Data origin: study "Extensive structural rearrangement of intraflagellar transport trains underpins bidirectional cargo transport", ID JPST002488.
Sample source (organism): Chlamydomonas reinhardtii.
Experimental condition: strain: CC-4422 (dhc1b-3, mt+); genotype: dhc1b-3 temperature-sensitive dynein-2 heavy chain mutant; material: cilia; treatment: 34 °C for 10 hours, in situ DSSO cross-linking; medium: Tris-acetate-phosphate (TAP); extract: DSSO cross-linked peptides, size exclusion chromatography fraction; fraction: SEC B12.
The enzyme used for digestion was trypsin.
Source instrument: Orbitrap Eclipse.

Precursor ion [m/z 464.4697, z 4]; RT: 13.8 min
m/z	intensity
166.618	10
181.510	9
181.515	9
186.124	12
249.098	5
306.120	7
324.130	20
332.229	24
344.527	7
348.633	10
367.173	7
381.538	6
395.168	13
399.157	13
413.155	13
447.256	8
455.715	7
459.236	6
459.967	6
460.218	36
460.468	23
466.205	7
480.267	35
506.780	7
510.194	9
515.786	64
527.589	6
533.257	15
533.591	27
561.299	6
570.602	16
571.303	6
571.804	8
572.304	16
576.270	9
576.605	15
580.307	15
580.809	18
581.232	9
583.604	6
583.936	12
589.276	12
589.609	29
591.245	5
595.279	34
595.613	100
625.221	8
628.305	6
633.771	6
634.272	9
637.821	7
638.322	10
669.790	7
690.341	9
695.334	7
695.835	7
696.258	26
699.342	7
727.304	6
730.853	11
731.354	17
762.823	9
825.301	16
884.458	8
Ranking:
1. AGEHADDEAERVGADGKK [confident]
Mods: none
Elemental formula: C74H119N25O31
Calculated mass: 1853.8504 Da
Bond coverage: 12 of 17
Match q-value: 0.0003
Protein: Uncharacterized protein (CHLRE_12g488750v5, A0A2K3D283)
Position in protein: 211-228
Protein's organism: Chlamydomonas reinhardtii
Observed mass: 1853.850 Da
Stretches of unproven order: E10-R11, V12-A14, G16-K18
Marked peaks: y3 = 332.229, y3^2+ = 166.618, y4 = 447.256, y9^2+ = 480.267, y10^2+ = 515.786, y11^2+ = 580.307, y12^2+ = 637.821, y13^2+ = 695.334, y14^2+ = 730.853, y15^3+ = 533.257, y16^3+ = 576.270, y17^3+ = 595.279, b4 = 395.168, b5 = 466.205, b6 = 581.232, b7 = 696.258, b7^2+ = 348.633, b8 = 825.301, b8^2+ = 413.155, b11^2+ = 591.245, y10-18^2+ = 506.780, y11-18^2+ = 571.303, a4 = 367.173, precursor-18^4+ = 459.967, precursor-17^4+ = 460.218, internal-GK = 186.124, internal-GEH-18 = 306.120, internal-GEH = 324.130, precursor-17^4+ M+1 = 460.468, y15^3+ M+1 = 533.591, y16^3+ M+1 = 576.605, y11^2+ M+1 = 580.809, y12^2+ M+1 = 638.322, y13^2+ M+1 = 695.835, y14^2+ M+1 = 731.354